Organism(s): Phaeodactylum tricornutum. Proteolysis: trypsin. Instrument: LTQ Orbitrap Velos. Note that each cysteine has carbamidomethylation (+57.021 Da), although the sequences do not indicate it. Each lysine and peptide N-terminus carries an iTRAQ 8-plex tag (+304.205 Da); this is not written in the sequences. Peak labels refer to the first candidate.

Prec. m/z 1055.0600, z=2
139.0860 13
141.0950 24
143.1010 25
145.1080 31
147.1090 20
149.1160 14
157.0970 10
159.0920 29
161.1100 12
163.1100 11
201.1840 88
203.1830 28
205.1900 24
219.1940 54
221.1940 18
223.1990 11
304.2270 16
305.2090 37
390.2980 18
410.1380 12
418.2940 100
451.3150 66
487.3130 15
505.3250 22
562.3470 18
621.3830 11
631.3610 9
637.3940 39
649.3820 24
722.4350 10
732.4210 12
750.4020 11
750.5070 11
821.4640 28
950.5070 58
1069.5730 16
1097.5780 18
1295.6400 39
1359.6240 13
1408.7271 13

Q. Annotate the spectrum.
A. 451.3150 is y1; 637.3940 is y2; 418.2940 is b1; 505.3250 is b2; 562.3470 is b3; 649.3820 is b4; 821.4640 is b6; 950.5070 is b7; 1097.5780 is b8; 1359.6240 is b10; 487.3130 is b2-H2O; 631.3610 is b4-H2O; 732.4210 is b5-H2O; 1295.6400 is b10-CH4SO; 1408.7271 is b11-CH4SO; 390.2980 is a1; 621.3830 is a4; 1069.5730 is a8; 410.1380 is internal FM(ox)D; 159.0920 is imm(W); 305.2090 is intact tag

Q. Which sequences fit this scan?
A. LSGSTAEFM(ox)DIWK - 99%

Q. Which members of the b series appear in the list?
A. b1, b2, b3, b4, b6, b7, b8 and b10.

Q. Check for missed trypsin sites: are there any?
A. The peptide contains none.